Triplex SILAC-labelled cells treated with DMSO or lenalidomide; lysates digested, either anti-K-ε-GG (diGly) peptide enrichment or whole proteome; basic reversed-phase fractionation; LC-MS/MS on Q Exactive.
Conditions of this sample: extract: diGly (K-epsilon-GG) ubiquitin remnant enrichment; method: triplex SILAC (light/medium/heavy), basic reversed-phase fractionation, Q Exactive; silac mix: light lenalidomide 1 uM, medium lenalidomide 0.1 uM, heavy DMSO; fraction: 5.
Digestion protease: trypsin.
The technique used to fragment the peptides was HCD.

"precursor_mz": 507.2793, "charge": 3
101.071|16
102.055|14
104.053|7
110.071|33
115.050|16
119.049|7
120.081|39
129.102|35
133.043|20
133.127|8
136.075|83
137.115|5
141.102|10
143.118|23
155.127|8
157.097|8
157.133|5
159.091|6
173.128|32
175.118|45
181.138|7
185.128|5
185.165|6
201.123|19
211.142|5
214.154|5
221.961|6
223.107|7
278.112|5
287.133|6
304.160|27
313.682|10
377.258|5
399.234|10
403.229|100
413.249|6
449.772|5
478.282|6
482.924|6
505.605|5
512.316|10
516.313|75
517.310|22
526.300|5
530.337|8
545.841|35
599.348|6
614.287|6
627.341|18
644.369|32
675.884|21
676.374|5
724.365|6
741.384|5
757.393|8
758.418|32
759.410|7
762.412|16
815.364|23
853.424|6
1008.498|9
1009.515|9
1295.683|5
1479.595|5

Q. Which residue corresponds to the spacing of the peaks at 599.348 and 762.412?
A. A gap of 163.064 fits tyrosine (Y), residue mass 163.063.

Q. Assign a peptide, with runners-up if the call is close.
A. [Carbamyl]-AVGKLSYNQLVER, 0.99

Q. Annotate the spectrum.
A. 101.07: Imm-Q | 102.06: Imm-E | 115.05: b1 | 129.10: VG-CO internal | 136.08: Imm-Y | 157.10: VG internal | 173.13: LS-CO internal | 175.12: y1 | 201.12: LS internal | 278.11: YN internal | 287.13: y2-NH3 | 304.16: y2 | 313.68: y5-H2O²⁺ | 399.23: b4 | 403.23: y3 | 512.32: b5 | 516.31: y4 | 599.35: b6 | 627.34: y5-NH3 | 644.37: y5 | 741.38: y6-NH3 | 758.42: y6 | 762.41: b7 | 1008.50: y8

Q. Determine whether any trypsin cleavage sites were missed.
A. The missed-cleavage count is 1, with no cut after K4.

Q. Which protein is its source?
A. Ubiquitin carboxyl-terminal hydrolase MINDY-1 (MINDY1, Q8N5J2), residues 252 to 264.

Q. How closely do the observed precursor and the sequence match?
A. Calculation gives m/z 507.2791, hence an error of +0.4 ppm.